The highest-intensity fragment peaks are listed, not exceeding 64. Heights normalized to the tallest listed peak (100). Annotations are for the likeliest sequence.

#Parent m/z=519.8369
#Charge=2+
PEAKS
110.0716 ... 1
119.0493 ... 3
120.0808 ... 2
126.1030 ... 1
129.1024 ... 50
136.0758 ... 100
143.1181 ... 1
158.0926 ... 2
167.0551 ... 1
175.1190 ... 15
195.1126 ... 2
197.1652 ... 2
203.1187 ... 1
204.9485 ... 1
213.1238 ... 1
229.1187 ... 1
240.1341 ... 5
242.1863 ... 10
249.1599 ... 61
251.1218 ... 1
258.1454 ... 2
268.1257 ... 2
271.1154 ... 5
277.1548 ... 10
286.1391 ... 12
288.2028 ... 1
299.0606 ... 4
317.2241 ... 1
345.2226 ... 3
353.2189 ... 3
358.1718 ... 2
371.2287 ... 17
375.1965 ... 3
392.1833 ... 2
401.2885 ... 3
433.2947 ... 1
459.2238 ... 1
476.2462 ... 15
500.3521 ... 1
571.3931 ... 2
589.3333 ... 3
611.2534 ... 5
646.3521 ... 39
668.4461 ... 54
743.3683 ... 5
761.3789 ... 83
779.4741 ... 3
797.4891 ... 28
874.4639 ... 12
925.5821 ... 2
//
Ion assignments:
ion	m/z
y1-NH3	158.0926
y1	175.1190
b2	242.1863
y2	288.2028
b3-H2O	353.2189
b3	371.2287
y3	401.2885
y4	500.3521
y5	571.3931
y6	668.4461
y7-H2O	779.4741
y7	797.4891
y8	925.5821
ID: LKEPAVLLR [70%]; else LKEPAVILR [30%]

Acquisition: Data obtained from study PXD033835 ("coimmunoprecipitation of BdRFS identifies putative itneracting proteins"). The sample comes from Brachypodium distachyon. Sample conditions: material: leaf; health: healthy; extract: co-immunoprecipitation eluate, in-gel trypsin digest. Proteins were subjected to digestion with trypsin. The mass spectrometer used for acquisition was Q Exactive HF. Note that fragments of known charge are reported as if singly charged.